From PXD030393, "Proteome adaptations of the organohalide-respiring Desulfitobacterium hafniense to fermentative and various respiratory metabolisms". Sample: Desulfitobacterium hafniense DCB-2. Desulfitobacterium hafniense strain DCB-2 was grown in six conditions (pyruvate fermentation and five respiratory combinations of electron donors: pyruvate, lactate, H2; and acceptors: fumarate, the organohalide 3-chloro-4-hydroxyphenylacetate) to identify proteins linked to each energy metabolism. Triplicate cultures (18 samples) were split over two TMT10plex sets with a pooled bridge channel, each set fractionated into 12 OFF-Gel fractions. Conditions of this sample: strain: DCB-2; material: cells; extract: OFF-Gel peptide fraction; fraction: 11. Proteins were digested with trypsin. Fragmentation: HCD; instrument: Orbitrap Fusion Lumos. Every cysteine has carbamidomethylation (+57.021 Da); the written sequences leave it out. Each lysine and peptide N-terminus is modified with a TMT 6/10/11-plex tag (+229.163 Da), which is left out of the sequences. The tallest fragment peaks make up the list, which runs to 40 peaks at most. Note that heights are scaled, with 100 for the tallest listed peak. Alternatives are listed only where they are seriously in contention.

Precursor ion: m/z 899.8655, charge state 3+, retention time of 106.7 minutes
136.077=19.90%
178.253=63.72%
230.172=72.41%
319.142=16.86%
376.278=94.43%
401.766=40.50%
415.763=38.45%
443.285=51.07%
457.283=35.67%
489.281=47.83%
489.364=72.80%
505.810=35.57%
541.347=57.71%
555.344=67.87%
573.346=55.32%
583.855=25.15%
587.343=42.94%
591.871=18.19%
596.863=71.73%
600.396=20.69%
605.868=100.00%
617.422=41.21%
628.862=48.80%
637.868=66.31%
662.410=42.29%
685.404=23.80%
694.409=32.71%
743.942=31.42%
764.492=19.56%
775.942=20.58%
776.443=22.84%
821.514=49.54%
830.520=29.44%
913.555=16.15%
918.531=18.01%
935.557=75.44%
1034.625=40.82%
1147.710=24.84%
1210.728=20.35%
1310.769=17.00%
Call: KENM[Oxidation]PVTIYLVNGFQLK - 99%
Calculated monoisotopic mass: 2696.5544 Da
Precursor mass error: +7.5 ppm
Share of listed intensity explained: 59%
Cleavages seen: 13 of 16
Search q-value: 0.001
Taxon: Desulfitobacterium hafniense
Neutral mass: 2696.575 Da
Fragment matches: 376.28: y1, 935.56: y6, 489.36: y2, 230.17: whole tag, 637.87: b7^2, 821.51: y5, 628.86: b7-H2O^2, 489.28: b4^2, 587.34: b6^2, 617.42: y3, 1034.63: y7, 415.76: b3^2, 694.41: b8^2, 830.52: b3, 1147.71: y8, 685.40: b8-H2O^2, 776.44: b9^2+i, 600.40: y3-NH3, 775.94: b9^2, 1210.73: b7-CH4SO, 136.08: immonium Y, 764.49: y4, 918.53: y6-NH3, 1310.77: y9, 319.14: int. NGF, 913.56: b4-CH4SO